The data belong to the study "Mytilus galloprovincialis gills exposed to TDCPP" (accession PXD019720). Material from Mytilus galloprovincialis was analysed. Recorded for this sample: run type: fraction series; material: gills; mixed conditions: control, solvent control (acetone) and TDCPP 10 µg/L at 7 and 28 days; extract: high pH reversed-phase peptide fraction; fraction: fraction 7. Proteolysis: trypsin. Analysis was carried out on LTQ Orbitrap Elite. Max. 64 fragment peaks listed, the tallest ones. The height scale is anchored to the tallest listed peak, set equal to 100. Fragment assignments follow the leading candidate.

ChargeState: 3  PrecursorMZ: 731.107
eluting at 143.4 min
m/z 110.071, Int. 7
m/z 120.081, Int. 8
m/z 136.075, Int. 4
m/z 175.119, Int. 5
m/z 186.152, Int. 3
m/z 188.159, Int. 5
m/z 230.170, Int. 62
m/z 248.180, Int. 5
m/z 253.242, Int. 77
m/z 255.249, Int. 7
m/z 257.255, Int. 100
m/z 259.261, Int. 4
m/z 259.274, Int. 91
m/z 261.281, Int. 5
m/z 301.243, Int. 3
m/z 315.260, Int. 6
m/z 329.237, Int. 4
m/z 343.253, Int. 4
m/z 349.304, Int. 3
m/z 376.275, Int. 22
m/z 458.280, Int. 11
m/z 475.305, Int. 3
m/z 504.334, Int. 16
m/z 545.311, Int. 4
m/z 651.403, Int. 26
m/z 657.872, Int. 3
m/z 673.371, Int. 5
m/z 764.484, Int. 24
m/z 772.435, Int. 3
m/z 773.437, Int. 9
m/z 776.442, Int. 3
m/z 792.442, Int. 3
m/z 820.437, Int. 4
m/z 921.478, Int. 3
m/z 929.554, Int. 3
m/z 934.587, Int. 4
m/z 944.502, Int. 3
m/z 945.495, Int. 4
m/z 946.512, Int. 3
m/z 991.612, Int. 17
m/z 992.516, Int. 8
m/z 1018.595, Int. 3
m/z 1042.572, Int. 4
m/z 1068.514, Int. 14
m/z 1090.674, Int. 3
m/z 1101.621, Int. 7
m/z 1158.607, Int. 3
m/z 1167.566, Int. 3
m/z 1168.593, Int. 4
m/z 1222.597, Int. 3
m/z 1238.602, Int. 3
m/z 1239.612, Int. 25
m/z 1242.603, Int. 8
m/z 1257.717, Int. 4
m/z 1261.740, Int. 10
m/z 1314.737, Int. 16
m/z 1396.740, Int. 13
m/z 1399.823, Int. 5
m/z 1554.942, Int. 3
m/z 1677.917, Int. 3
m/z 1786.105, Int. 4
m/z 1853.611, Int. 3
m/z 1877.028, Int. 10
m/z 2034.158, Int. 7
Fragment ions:
376.275	y1 +K(+229.16)
504.334	y2 +Q
651.403	y3 +F
764.484	y4 +L
934.587	y6 +GI
991.612	y7 +G
1090.674	y8 +V
1261.740	y10 +GN
343.253	b1 +(+229.16)-I
458.280	b2 +D
1101.621	b6
1257.717	b8 +VG
1314.737	b9 +G
657.872	b9++
315.260	a1
120.081	immonium F
230.170	tag ion
Call: (+229.16)-IDK(+229.16)DGNVGGILFQK(+229.16)
Certainty: almost certain, 99%
Modified residues: a TMT 6/10/11-plex tag on the N-terminus, a TMT 6/10/11-plex tag on K3 and a TMT 6/10/11-plex tag on K14 | Monoisotopic mass: 2190.2981 Da | Intensity explained: 33% | Cleavages seen: 11 of 13 | Order taken from the database: K3-D4, G5-N6